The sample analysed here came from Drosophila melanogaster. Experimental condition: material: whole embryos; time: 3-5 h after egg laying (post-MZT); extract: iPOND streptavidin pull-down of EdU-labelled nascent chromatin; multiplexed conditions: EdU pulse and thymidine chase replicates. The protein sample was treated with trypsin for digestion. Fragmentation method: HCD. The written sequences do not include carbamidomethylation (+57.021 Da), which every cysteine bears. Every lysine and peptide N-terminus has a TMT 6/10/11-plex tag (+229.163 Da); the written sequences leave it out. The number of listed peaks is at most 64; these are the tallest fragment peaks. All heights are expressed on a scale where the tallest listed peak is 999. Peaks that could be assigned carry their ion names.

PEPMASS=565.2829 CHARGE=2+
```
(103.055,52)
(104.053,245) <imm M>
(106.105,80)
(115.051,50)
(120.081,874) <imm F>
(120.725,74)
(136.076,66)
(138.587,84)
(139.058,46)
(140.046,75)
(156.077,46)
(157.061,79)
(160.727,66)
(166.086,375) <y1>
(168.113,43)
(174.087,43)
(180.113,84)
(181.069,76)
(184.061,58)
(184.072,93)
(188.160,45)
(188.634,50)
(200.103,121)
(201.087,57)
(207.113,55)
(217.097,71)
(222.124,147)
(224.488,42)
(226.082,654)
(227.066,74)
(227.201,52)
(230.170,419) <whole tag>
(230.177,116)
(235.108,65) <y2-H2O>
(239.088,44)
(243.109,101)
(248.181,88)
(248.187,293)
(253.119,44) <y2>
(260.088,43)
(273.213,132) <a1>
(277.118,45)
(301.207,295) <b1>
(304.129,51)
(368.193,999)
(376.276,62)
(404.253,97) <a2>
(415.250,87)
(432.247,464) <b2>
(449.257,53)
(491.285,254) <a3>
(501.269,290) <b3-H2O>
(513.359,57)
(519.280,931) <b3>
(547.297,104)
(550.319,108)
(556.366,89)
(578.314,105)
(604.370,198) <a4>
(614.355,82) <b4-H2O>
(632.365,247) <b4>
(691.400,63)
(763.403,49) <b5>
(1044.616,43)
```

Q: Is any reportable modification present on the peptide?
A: No, none to report.

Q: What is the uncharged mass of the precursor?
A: 1128.551 Da, i.e. (m/z − 1.00728) × 2.

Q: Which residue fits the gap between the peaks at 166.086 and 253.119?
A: The residue mass of serine (S) is 87.032, which matches the gap of 87.033.

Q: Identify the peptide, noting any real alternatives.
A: AMSIMNSF [secure]

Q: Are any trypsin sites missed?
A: There are none.

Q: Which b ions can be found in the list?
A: b1, b2, b3, b4 and b5.